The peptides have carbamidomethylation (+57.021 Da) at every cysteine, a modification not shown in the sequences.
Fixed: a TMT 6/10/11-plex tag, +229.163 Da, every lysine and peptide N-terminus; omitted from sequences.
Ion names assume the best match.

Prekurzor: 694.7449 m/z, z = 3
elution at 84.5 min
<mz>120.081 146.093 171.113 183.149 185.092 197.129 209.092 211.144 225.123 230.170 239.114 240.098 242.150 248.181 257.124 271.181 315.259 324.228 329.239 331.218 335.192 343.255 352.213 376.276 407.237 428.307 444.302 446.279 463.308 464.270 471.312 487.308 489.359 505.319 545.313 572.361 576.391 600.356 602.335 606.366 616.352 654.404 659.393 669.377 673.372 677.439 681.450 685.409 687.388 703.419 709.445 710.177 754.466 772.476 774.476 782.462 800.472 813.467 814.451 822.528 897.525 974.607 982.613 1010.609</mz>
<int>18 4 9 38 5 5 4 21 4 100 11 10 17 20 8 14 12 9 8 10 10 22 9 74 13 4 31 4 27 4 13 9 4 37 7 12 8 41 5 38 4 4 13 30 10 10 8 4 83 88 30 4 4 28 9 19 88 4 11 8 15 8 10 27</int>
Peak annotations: 376.276 -> y1, 505.319 -> y2, 606.366 -> y3, 703.419 -> y4, 352.213 -> y4²⁺, 343.255 -> b1, 471.312 -> b2, 600.356 -> b3, 687.388 -> b4, 800.472 -> b5, 897.525 -> b6, 1010.609 -> b7, 487.308 -> y2-H2O, 685.409 -> y4-H2O, 813.467 -> y5-H2O, 814.451 -> y5-NH3, 407.237 -> y5-H2O²⁺, 669.377 -> b4-H2O, 782.462 -> b5-H2O, 315.259 -> a1, 572.361 -> a3, 659.393 -> a4, 772.476 -> a5, 982.613 -> a7, 183.149 -> internal-LP-CO, 211.144 -> internal-LP, 242.150 -> internal-LQ, 257.124 -> internal-QQ, 324.228 -> internal-LPI, 230.170 -> whole tag
Putative peptide: LQESLPILQQPTEK
Posterior probability: 99%
Other contenders: none close
Modified residues: only the fixed ones
Formula: C88[13C]8H162N20[15N]2O28
Theoretical neutral mass: 2081.2138 Da
Error: -0.4 ppm
Bond coverage: 11 of 13
Protein's organism: Mus musculus
Measured neutral mass: 2081.213 Da
Likely interfering peptide: TLPPAISAEPSITLSK (3+, m/z 695.08): 444.302 -> b2, 463.308 -> y2, 576.391 -> y3, 677.439 -> y4, 709.445 -> b5, 822.528 -> b6, 974.607 -> y7

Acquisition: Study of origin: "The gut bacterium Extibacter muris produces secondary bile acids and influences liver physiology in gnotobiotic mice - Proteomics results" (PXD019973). organism=Mus musculus. The sample: material: liver. Protease used: trypsin. The peptides were measured on Q Exactive HF.